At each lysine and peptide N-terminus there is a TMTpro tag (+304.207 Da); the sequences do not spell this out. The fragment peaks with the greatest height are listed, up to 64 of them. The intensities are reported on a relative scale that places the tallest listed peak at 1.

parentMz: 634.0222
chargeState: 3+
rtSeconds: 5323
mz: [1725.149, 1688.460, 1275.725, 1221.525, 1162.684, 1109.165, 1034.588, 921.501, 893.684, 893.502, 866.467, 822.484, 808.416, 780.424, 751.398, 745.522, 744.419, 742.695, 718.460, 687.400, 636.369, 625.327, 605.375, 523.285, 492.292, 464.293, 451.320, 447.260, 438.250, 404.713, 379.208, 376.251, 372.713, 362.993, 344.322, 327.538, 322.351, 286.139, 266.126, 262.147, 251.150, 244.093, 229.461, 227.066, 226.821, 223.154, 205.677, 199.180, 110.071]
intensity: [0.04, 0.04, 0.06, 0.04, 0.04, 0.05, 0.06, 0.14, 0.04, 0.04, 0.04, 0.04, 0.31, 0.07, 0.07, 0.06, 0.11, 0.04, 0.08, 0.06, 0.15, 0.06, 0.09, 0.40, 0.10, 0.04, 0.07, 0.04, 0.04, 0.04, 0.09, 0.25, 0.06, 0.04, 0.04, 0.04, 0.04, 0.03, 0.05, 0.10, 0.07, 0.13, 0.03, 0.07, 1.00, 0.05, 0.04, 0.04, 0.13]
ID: AM[Oxidation]LN[Deamidated]GILLQHLLEN
Match confidence: 99%
Modifications: oxidation on M2 and deamidation on N4 | Elemental formula: C78[13C]7H143N19[15N]2O25S | Calculated monoisotopic mass: 1899.0460 Da | Precursor mass error: -0.7 ppm | Matched intensity: 48% | Backbone bonds with an ion: 8 of 13 | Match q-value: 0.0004 | Precursor neutral mass: 1899.045 Da | Order not fixed by the main ion series: L8-Q9, H10-N14
Fragment assignments:
Imm-H: 110.071
y2-H2O: 244.093
int LN[Deamidated]G: 286.139
b1: 376.251
int LQH: 379.208
int LLQH: 492.292
b2: 523.285
y5: 625.327
b3: 636.369
b4-CH4SO: 687.400
b5-CH4SO: 744.419
b4: 751.398
a5: 780.424
b5: 808.416
y7: 866.467
a6: 893.502
b6: 921.501
b7: 1034.588
b9: 1275.725

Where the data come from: Proteolysis: trypsin. Spectra from Orbitrap Fusion Lumos.